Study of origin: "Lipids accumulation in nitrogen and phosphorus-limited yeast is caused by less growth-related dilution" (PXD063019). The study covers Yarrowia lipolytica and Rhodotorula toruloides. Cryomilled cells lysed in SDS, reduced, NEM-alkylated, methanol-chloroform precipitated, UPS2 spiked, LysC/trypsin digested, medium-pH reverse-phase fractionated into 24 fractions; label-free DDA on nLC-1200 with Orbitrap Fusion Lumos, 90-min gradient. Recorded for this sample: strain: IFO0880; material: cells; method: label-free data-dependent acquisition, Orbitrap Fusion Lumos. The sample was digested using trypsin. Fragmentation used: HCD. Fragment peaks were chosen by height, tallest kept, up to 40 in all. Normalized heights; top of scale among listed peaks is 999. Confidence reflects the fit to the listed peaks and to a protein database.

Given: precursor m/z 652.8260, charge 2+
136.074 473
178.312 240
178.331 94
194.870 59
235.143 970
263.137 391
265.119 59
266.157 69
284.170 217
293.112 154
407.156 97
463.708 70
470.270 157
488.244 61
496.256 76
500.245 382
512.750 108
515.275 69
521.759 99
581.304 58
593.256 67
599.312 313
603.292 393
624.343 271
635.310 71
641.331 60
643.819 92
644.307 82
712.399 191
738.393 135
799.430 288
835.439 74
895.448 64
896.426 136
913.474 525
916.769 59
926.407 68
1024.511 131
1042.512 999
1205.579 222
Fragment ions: 284.17 = y2, 500.25 = y4, 599.31 = y5, 712.40 = y6, 799.43 = y7, 913.47 = y8, 1042.51 = y9, 521.76 = y9^2, 1205.58 = y10, 603.29 = y10^2, 263.14 = b2, 593.26 = b5, 581.30 = y5-H2O, 895.45 = y8-H2O, 1024.51 = y9-H2O, 512.75 = y9-H2O^2, 235.14 = a2, 643.82 = p-H2O^2, 644.31 = p-NH3^2, 265.12 = internal-YE-CO, 293.11 = internal-YE, 407.16 = internal-YEN, 136.07 = imm Y
Assignment: VYENSLVSEHK
Estimated probability: 99%
Calculated monoisotopic mass: 1303.6408 Da; Precursor error: -2.6 ppm; Bonds covered: 8 of 10; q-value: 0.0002; Order not fixed by the main ion series: S8-E9, H10-K11